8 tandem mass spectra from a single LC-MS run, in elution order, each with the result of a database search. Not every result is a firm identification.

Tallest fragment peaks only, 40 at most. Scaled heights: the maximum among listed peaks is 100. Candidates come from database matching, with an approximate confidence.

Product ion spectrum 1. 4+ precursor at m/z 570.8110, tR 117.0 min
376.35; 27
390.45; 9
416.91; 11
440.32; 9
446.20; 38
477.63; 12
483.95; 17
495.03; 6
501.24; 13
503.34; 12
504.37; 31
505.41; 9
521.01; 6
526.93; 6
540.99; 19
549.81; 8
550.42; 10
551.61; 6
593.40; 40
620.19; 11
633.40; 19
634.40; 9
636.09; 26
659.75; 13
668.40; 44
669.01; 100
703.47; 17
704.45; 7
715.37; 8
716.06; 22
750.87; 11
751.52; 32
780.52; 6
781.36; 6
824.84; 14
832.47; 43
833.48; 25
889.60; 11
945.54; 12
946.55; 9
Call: [+229.1629]-C[+57.0215]LAEELPHIHAFEQK[+229.1629], probability 0.99
Mods: a TMT 6/10/11-plex tag on the N-terminus, carbamidomethylation on C1 and a TMT 6/10/11-plex tag on K15
Molecular formula: C97[13C]8H164N24[15N]2O28S
Intensity explained: 53%
Ions assigned:
376.35; 27 [y_1]
390.45; 9 [none]
416.91; 11 [none]
440.32; 9 [none]
446.20; 38 [y_9^3+]
477.63; 12 [none]
483.95; 17 [y_10^3+]
495.03; 6 [none]
501.24; 13 [b_11^3+]
503.34; 12 [b_2]
504.37; 31 [y_2]
505.41; 9 [y_2 isotope]
521.01; 6 [none]
526.93; 6 [y_11^3+]
540.99; 19 [none]
549.81; 8 [none]
550.42; 10 [none]
551.61; 6 [none]
593.40; 40 [y_13^3+ or b_13^3+]
620.19; 11 [y_8^2+]
633.40; 19 [y_3]
634.40; 9 [y_3 isotope]
636.09; 26 [none]
659.75; 13 [none]
668.40; 44 [y_9^2+]
669.01; 100 [none]
703.47; 17 [b_4]
704.45; 7 [b_4 isotope]
715.37; 8 [b_10^2+]
716.06; 22 [none]
750.87; 11 [b_11^2+]
751.52; 32 [none]
780.52; 6 [y_4]
781.36; 6 [none]
824.84; 14 [none]
832.47; 43 [b_5]
833.48; 25 [none]
889.60; 11 [none]
945.54; 12 [b_6]
946.55; 9 [b_6 isotope]

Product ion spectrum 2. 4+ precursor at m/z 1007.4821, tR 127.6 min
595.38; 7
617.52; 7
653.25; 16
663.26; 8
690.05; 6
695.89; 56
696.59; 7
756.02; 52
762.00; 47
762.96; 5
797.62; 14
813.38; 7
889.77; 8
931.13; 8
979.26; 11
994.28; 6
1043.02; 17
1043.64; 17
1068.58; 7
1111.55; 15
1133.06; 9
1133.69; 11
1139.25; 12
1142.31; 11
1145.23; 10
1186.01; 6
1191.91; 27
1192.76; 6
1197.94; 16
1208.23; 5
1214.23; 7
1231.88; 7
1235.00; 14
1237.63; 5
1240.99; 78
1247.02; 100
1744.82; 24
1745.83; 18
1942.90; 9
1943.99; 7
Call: [+229.1629]-VEHPNGTGVLGPHS[+79.9663]PPAQPTPGPPDNTLQETGTFPSS, probability 0.70
Ions assigned:
595.38; 7 [none]
617.52; 7 [b_10^2+]
653.25; 16 [none]
663.26; 8 [b_18-H3PO4^3+]
690.05; 6 [none]
695.89; 56 [b_18^3+]
696.59; 7 [none]
756.02; 52 [none]
762.00; 47 [b_20^3+]
762.96; 5 [none]
797.62; 14 [b_14-H3PO4^2+]
813.38; 7 [none]
889.77; 8 [none]
931.13; 8 [none]
979.26; 11 [b_17^2+]
994.28; 6 [b_18-H3PO4^2+]
1043.02; 17 [b_18^2+ or b_19-H3PO4^2+]
1043.64; 17 [none]
1068.58; 7 [none]
1111.55; 15 [none]
1133.06; 9 [b_20-H2O^2+]
1133.69; 11 [none]
1139.25; 12 [none]
1142.31; 11 [b_20^2+]
1145.23; 10 [b_31^3+]
1186.01; 6 [none]
1191.91; 27 [b_33-H2O^3+ or b_33-NH3^3+]
1192.76; 6 [none]
1197.94; 16 [b_33^3+]
1208.23; 5 [none]
1214.23; 7 [b_34-H3PO4^3+]
1231.88; 7 [none]
1235.00; 14 [none]
1237.63; 5 [none]
1240.99; 78 [b_34-H2O^3+ or b_34-NH3^3+]
1247.02; 100 [b_34^3+]
1744.82; 24 [y_17]
1745.83; 18 [y_17 isotope]
1942.90; 9 [y_19]
1943.99; 7 [y_19 isotope]

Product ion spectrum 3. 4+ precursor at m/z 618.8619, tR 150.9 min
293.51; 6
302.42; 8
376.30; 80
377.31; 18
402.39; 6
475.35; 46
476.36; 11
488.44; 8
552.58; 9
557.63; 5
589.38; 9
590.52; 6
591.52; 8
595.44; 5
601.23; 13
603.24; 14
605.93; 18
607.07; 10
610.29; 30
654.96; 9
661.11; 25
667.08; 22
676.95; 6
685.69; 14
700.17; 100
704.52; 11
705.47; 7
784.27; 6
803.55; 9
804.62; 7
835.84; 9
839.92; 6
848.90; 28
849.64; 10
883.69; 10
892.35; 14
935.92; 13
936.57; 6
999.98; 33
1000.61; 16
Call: [+229.1629]-LTLFVN[+0.9840]GQPRPLESSQVK[+229.1629], probability 0.95
Mods: a TMT 6/10/11-plex tag on the N-terminus, deamidation on N6 and a TMT 6/10/11-plex tag on K18
Molecular formula: C106[13C]8H188N26[15N]2O32
Intensity explained: 51%
Ions assigned:
293.51; 6 [none]
302.42; 8 [y_3^2+]
376.30; 80 [y_1]
377.31; 18 [y_1 isotope]
402.39; 6 [b_5^2+]
475.35; 46 [y_2]
476.36; 11 [y_2 isotope]
488.44; 8 [b_7^2+]
552.58; 9 [b_8^2+]
557.63; 5 [none]
589.38; 9 [none]
590.52; 6 [none]
591.52; 8 [none]
595.44; 5 [none]
601.23; 13 [b_9^2+]
603.24; 14 [none]
605.93; 18 [none]
607.07; 10 [none]
610.29; 30 [none]
654.96; 9 [none]
661.11; 25 [none]
667.08; 22 [none]
676.95; 6 [none]
685.69; 14 [y_10^2+]
700.17; 100 [none]
704.52; 11 [b_4]
705.47; 7 [b_4 isotope]
784.27; 6 [b_12^2+]
803.55; 9 [b_5]
804.62; 7 [none]
835.84; 9 [y_13^2+]
839.92; 6 [none]
848.90; 28 [b_13^2+]
849.64; 10 [none]
883.69; 10 [none]
892.35; 14 [b_14^2+]
935.92; 13 [b_15^2+]
936.57; 6 [none]
999.98; 33 [b_16^2+]
1000.61; 16 [none]

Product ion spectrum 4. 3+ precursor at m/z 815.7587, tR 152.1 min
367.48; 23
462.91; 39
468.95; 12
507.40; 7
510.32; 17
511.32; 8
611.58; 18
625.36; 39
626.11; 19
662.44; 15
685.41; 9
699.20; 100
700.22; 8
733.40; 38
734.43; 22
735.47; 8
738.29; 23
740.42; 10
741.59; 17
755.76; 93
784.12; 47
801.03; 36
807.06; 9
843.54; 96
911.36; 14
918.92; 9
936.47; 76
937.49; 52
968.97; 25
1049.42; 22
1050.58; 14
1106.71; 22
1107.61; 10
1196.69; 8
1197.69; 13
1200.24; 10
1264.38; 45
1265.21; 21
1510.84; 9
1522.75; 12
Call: [+229.1629]-RPTPQDS[+27.9949]PIFLPVDDTSFR, probability 0.35
Ions assigned:
367.48; 23 [none]
462.91; 39 [b_6^2+]
468.95; 12 [y_8^2+]
507.40; 7 [none]
510.32; 17 [y_4]
511.32; 8 [none]
611.58; 18 [none]
625.36; 39 [y_5]
626.11; 19 [none]
662.44; 15 [none]
685.41; 9 [none]
699.20; 100 [b_10^2+]
700.22; 8 [none]
733.40; 38 [none]
734.43; 22 [none]
735.47; 8 [none]
738.29; 23 [none]
740.42; 10 [y_6]
741.59; 17 [none]
755.76; 93 [b_11^2+]
784.12; 47 [none]
801.03; 36 [none]
807.06; 9 [none]
843.54; 96 [none]
911.36; 14 [b_14^2+]
918.92; 9 [none]
936.47; 76 [y_8]
937.49; 52 [y_8 isotope]
968.97; 25 [b_15^2+]
1049.42; 22 [y_9]
1050.58; 14 [y_9 isotope]
1106.71; 22 [none]
1107.61; 10 [none]
1196.69; 8 [y_10]
1197.69; 13 [none]
1200.24; 10 [none]
1264.38; 45 [none]
1265.21; 21 [none]
1510.84; 9 [none]
1522.75; 12 [none]

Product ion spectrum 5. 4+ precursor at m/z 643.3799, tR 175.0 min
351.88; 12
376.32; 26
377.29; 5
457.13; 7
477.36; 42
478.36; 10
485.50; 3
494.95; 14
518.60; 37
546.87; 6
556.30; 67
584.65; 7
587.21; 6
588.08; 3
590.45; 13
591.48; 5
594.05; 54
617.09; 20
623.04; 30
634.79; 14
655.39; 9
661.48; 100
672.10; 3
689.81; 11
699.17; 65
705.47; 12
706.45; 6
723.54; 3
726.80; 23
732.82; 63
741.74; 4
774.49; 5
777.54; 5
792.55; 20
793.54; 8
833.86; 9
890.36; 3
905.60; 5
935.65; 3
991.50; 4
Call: [+229.1629]-K[+229.1629]N[+0.9840]GGLGHMNIALLSDLTK[+229.1629], probability 0.80 / [+229.1629]-K[+229.1629]NGGLGHMN[+0.9840]IALLSDLTK[+229.1629], probability 0.15
The peaks do not settle the modification site.
Ions assigned for the first candidate:
351.88; 12 [b_2^2+]
376.32; 26 [y_1]
377.29; 5 [y_1 isotope]
457.13; 7 [none]
477.36; 42 [y_2]
478.36; 10 [y_2 isotope]
485.50; 3 [none]
494.95; 14 [b_10^3+]
518.60; 37 [b_11^3+]
546.87; 6 [none]
556.30; 67 [b_12^3+]
584.65; 7 [none]
587.21; 6 [none]
588.08; 3 [none]
590.45; 13 [y_3]
591.48; 5 [y_3 isotope]
594.05; 54 [b_13^3+]
617.09; 20 [none]
623.04; 30 [b_14^3+]
634.79; 14 [none]
655.39; 9 [none]
661.48; 100 [none]
672.10; 3 [none]
689.81; 11 [none]
699.17; 65 [b_16^3+]
705.47; 12 [y_4]
706.45; 6 [y_4 isotope]
723.54; 3 [none]
726.80; 23 [none]
732.82; 63 [b_17^3+ or b_10-H2O^2+]
741.74; 4 [none]
774.49; 5 [y_5-H2O]
777.54; 5 [none]
792.55; 20 [y_5]
793.54; 8 [y_5 isotope]
833.86; 9 [b_12^2+]
890.36; 3 [none]
905.60; 5 [y_6]
935.65; 3 [none]
991.50; 4 [none]

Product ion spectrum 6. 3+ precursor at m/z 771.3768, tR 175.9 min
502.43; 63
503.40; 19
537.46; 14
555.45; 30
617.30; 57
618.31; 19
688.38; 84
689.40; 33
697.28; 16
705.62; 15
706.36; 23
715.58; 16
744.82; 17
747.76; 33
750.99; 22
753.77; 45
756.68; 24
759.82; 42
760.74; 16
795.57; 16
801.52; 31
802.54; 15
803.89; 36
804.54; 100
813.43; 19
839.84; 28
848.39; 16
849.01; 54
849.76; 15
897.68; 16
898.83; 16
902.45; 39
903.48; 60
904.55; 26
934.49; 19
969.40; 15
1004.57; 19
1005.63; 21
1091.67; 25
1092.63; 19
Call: [+229.1629]-LIVC[+57.0215]GMTSN[+0.9840]GFTIADPDDR, probability 0.90
Mods: a TMT 6/10/11-plex tag on the N-terminus, carbamidomethylation on C4 and deamidation on N9
Molecular formula: C95[13C]4H159N24[15N]O34S2
Intensity explained: 52%
Ions assigned:
502.43; 63 [y_4]
503.40; 19 [y_4 isotope]
537.46; 14 [b_3-H2O]
555.45; 30 [b_3]
617.30; 57 [y_5]
618.31; 19 [y_5 isotope]
688.38; 84 [y_6]
689.40; 33 [y_6 isotope]
697.28; 16 [none]
705.62; 15 [y_13^2+]
706.36; 23 [none]
715.58; 16 [b_4]
744.82; 17 [none]
747.76; 33 [none]
750.99; 22 [none]
753.77; 45 [none]
756.68; 24 [b_12^2+]
759.82; 42 [none]
760.74; 16 [none]
795.57; 16 [none]
801.52; 31 [y_7]
802.54; 15 [y_7 isotope]
803.89; 36 [none]
804.54; 100 [none]
813.43; 19 [none]
839.84; 28 [none]
848.39; 16 [b_14^2+]
849.01; 54 [none]
849.76; 15 [none]
897.68; 16 [none]
898.83; 16 [none]
902.45; 39 [y_8]
903.48; 60 [b_6]
904.55; 26 [b_6 isotope]
934.49; 19 [none]
969.40; 15 [none]
1004.57; 19 [b_7]
1005.63; 21 [none]
1091.67; 25 [b_8]
1092.63; 19 [b_8 isotope]

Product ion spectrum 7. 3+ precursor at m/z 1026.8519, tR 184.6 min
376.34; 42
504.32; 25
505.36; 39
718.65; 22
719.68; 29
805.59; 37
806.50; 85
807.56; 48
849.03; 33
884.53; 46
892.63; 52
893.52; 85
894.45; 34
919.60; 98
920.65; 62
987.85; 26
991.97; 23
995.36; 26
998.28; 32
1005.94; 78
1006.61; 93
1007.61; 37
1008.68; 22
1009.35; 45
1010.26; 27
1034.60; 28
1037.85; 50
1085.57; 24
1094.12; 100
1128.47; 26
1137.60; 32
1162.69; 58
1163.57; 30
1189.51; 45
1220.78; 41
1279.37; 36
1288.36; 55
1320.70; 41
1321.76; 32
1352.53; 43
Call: [+229.1629]-FTSQLLDQ[+0.9840]GTSQC[+57.0215]YDVLSSDVQK[+229.1629], probability 0.70 / [+229.1629]-FTSQLLDQGTSQ[+0.9840]C[+57.0215]YDVLSSDVQK[+229.1629], probability 0.20
The peaks do not settle the modification site.
Ions assigned for the first candidate:
376.34; 42 [y_1]
504.32; 25 [y_2]
505.36; 39 [none]
718.65; 22 [y_4]
719.68; 29 [none]
805.59; 37 [y_5]
806.50; 85 [b_5]
807.56; 48 [b_5 isotope]
849.03; 33 [b_13^2+]
884.53; 46 [none]
892.63; 52 [y_6]
893.52; 85 [none]
894.45; 34 [none]
919.60; 98 [b_6]
920.65; 62 [b_6 isotope]
987.85; 26 [none]
991.97; 23 [none]
995.36; 26 [none]
998.28; 32 [none]
1005.94; 78 [none]
1006.61; 93 [none]
1007.61; 37 [none]
1008.68; 22 [none]
1009.35; 45 [none]
1010.26; 27 [none]
1034.60; 28 [b_7]
1037.85; 50 [b_16^2+]
1085.57; 24 [none]
1094.12; 100 [b_17^2+]
1128.47; 26 [none]
1137.60; 32 [none]
1162.69; 58 [none]
1163.57; 30 [none]
1189.51; 45 [none]
1220.78; 41 [b_9]
1279.37; 36 [b_21-H2O^2+]
1288.36; 55 [b_21^2+]
1320.70; 41 [none]
1321.76; 32 [none]
1352.53; 43 [b_22^2+]

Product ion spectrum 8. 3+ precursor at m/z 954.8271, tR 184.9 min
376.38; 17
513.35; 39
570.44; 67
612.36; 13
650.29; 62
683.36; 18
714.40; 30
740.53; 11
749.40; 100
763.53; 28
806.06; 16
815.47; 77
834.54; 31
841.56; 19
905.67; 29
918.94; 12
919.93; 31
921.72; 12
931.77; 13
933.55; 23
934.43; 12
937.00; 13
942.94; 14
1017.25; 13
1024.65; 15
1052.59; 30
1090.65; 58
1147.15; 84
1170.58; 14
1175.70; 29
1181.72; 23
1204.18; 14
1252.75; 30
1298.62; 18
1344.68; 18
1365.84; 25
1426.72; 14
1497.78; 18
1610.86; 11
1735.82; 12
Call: [+229.1629]-S[+27.9949]SPGQTPEEGAQALAEFAALHGPALR, probability 0.40 / [+229.1629]-SS[+27.9949]PGQTPEEGAQALAEFAALHGPALR, probability 0.40
The peaks do not settle the modification site.
Ions assigned for the first candidate:
376.38; 17 [none]
513.35; 39 [y_5]
570.44; 67 [none]
612.36; 13 [none]
650.29; 62 [y_6]
683.36; 18 [y_13^2+]
714.40; 30 [b_5]
740.53; 11 [b_13-H2O^2+]
749.40; 100 [b_13^2+]
763.53; 28 [y_7]
806.06; 16 [b_14^2+]
815.47; 77 [b_6]
834.54; 31 [y_8]
841.56; 19 [b_15^2+]
905.67; 29 [y_9]
918.94; 12 [none]
919.93; 31 [none]
921.72; 12 [none]
931.77; 13 [none]
933.55; 23 [none]
934.43; 12 [none]
937.00; 13 [none]
942.94; 14 [none]
1017.25; 13 [none]
1024.65; 15 [y_20^2+]
1052.59; 30 [y_10]
1090.65; 58 [none]
1147.15; 84 [none]
1170.58; 14 [b_9]
1175.70; 29 [b_21^2+]
1181.72; 23 [y_11]
1204.18; 14 [b_22^2+]
1252.75; 30 [y_12]
1298.62; 18 [b_11]
1344.68; 18 [b_25^2+]
1365.84; 25 [y_13]
1426.72; 14 [b_12]
1497.78; 18 [b_13]
1610.86; 11 [b_14]
1735.82; 12 [none]

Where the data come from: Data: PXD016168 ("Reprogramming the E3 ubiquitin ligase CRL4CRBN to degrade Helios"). Source species: Homo sapiens. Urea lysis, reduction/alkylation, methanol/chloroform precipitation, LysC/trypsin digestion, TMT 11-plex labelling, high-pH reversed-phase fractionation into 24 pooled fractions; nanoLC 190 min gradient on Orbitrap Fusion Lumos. Sample details: run type: fraction series; strain: Jurkat; material: cells; health: T-cell acute lymphoblastic leukemia cell line; time: 4 hours; tmt channels: vehicle (DMSO) x3, ALV1 1 µM, ALV2 1 µM; fraction: 24. Proteolysis was carried out with trypsin. Spectra from Orbitrap Fusion Lumos, fragmentation method CID. Fragments were measured at unit resolution, so match them within 0.5 m/z.